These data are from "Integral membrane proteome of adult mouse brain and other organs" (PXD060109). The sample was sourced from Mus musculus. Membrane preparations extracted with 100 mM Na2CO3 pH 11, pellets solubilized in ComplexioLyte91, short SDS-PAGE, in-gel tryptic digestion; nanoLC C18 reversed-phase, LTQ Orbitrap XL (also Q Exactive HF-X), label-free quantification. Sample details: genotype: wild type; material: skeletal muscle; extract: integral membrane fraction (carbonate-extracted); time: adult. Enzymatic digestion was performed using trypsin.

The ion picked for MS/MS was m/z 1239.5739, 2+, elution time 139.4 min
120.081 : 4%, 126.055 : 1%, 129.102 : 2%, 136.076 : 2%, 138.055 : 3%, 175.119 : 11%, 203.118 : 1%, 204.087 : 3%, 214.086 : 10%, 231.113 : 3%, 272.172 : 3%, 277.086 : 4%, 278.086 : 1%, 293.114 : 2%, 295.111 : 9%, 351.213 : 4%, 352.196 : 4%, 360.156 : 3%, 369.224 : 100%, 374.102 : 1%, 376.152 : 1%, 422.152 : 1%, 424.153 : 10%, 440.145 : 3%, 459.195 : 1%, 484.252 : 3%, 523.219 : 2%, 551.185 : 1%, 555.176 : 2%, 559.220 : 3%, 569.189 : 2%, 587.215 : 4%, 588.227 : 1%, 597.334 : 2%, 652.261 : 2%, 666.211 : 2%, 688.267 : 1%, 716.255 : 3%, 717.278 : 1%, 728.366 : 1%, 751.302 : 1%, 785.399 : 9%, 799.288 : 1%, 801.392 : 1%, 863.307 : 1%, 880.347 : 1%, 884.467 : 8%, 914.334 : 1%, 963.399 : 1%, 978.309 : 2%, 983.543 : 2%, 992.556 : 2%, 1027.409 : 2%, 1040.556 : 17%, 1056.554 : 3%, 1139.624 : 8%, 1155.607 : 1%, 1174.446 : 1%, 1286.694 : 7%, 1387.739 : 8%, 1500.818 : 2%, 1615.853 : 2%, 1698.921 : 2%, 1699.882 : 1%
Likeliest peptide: FM(ox)EYEM(ox)DLTFVGVVGMLDPPR
Confidence in the match: 0.99
Mods: oxidation on M2 and oxidation on M6
Calculated mass: 2477.1317 Da
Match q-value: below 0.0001
Protein match: Sarcoplasmic/endoplasmic reticulum calcium ATPase 1 (Atp2a1, Q8R429)
Residues: 584-604
Protein's organism: Mus musculus
Neutral mass: 2477.133 Da
Residues whose order the peaks leave open: F1-M2, G15-M16
Peak annotations:
ion	m/z
y1	175.119
y2	272.172
y3	369.224
y4	484.252
y5	597.334
y7	785.399
y8	884.467
y9	983.543
y10	1040.556
y11	1139.624
y12	1286.694
y13	1387.739
y14	1500.818
y15	1615.853
b2	295.111
b3	424.153
b4	587.215
b5	716.255
y3-18	351.213
y3-17	352.196
b2-64	231.113
b3-64	360.156
b4-64	523.219
b5-64	652.261
b8-64	1027.409
b9-18	1174.446
a4	559.220
a5	688.267
int M(ox)E	277.086
int EY	293.114
int M(ox)DL	376.152
int YEM(ox)D	555.176
int M(ox)EYE	569.189
F immonium	120.081
Y immonium	136.076